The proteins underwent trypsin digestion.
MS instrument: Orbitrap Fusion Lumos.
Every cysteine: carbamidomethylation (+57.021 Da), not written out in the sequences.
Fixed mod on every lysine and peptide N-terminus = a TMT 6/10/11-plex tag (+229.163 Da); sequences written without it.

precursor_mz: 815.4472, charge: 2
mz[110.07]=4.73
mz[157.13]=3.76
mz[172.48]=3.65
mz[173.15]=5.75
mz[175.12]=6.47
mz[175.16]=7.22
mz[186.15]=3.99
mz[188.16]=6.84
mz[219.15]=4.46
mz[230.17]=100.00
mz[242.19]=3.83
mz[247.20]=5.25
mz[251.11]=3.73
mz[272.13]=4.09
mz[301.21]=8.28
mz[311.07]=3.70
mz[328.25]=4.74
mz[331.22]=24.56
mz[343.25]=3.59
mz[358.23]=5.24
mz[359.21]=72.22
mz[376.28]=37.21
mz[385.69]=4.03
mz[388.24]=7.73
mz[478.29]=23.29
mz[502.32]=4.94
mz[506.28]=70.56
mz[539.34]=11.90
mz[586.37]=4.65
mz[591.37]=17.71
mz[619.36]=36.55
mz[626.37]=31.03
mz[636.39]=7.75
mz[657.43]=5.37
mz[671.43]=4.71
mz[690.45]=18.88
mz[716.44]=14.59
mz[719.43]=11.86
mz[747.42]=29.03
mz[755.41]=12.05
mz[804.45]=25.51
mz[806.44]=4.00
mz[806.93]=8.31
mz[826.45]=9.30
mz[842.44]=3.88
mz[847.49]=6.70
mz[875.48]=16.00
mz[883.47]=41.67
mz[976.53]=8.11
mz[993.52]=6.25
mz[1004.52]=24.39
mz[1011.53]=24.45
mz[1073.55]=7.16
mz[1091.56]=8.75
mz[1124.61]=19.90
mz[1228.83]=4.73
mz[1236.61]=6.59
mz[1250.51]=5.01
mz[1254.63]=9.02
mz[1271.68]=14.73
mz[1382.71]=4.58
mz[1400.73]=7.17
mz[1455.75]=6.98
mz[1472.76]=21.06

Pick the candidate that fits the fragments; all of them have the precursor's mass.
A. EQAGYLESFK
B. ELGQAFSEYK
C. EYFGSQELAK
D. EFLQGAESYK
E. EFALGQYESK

D, EFLQGAESYK. Matched fragment ions of the b and y series: 4 for A, 8 for B, 4 for C, 18 for D and 10 for E.

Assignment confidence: 0.99
Marked peaks: 230.17 cleaved tag | 359.21 b1 | 506.28 b2 | 883.47 y6 | 376.28 y1 | 619.36 b3 | 626.37 y3 | 747.42 b4 | 804.45 b5 | 331.22 a1 | 1011.53 y7 | 1004.52 b7 | 478.29 a2 | 1124.61 y8 | 591.37 a3 | 875.48 b6 | 1271.68 y9 | 755.41 y4 | 539.34 y2 | 719.43 a4 | 826.45 y5 | 1254.63 b9 | 1091.56 b8 | 806.93 precursor-NH3^2 | 976.53 a7 | 1073.55 b8-H2O | 847.49 a6 | 1236.61 b9-H2O | 993.52 y7-H2O | 806.44 precursor-H2O^2